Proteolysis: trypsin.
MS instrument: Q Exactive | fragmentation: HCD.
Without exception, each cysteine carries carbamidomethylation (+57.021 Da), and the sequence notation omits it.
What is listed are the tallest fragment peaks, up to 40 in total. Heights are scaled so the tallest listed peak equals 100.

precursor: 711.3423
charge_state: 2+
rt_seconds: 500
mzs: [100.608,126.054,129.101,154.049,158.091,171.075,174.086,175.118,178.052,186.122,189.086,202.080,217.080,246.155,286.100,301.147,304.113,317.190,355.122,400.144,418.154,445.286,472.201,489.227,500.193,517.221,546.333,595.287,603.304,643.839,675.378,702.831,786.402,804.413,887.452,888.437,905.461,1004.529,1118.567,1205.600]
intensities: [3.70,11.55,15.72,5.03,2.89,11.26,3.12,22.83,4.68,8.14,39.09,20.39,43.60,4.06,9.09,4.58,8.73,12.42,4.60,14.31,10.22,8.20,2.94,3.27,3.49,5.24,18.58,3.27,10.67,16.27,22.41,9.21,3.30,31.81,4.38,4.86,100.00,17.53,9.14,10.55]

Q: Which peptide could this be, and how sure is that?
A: SESNVTEETKAAR (confidence 99%)

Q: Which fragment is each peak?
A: [(175.12, "y1"), (246.16, "y2"), (317.19, "y3"), (445.29, "y4"), (546.33, "y5"), (675.38, "y6"), (804.41, "y7"), (905.46, "y8"), (1004.53, "y9"), (1118.57, "y10"), (1205.60, "y11"), (603.30, "y11^2+"), (217.08, "b2"), (304.11, "b3"), (418.15, "b4"), (517.22, "b5"), (158.09, "y1-17"), (786.40, "y7-18"), (887.45, "y8-18"), (888.44, "y8-17"), (286.10, "b3-18"), (400.14, "b4-18"), (500.19, "b5-17"), (189.09, "a2"), (489.23, "a5"), (702.83, "p-17^2+"), (174.09, "internal-SN-28"), (202.08, "internal-SN"), (301.15, "internal-SNV")]